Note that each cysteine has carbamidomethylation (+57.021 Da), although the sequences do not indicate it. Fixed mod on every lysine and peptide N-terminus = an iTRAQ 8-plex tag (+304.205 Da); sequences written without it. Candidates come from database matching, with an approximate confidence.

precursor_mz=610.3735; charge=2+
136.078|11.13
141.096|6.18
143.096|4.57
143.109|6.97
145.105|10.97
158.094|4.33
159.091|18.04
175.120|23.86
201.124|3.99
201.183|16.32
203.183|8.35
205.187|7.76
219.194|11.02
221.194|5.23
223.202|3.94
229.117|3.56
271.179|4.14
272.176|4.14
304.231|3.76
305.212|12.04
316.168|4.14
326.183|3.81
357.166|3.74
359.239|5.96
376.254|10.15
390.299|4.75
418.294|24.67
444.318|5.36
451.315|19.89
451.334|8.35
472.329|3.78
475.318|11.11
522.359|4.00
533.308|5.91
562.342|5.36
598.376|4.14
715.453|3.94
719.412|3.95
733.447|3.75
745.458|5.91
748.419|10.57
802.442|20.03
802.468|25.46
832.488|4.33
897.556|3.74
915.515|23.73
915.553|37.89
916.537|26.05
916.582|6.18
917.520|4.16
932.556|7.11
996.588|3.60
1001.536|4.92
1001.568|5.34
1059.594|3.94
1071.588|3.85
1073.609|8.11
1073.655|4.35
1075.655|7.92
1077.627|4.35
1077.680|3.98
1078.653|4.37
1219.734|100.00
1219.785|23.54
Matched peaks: 175.120 [y1], 359.239 [y3], 472.329 [y4], 802.468 [y7], 418.294 [b1], 475.318 [b2], 562.342 [b3], 748.419 [b4], 932.556 [b6], 158.094 [y1-17], 271.179 [y2-17], 390.299 [a1], 159.091 [Imm-W], 305.212 [intact tag]
Match: LGSWLAIR
ID confidence: 99%
Runners-up: none
Elemental formula: C50[13C]7H94N15[15N]O13 | Share of listed intensity explained: 24% | From protein: Tight junction protein 1 (TJP1, A0ABI7WLL3) | Taxon: Felis catus | Neutral mass: 1218.732 Da

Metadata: The analysed material came from Felis catus. Conditions of this sample: time: 7 days post-infection. The proteins had been digested by trypsin. Acquisition was done on TripleTOF 5600.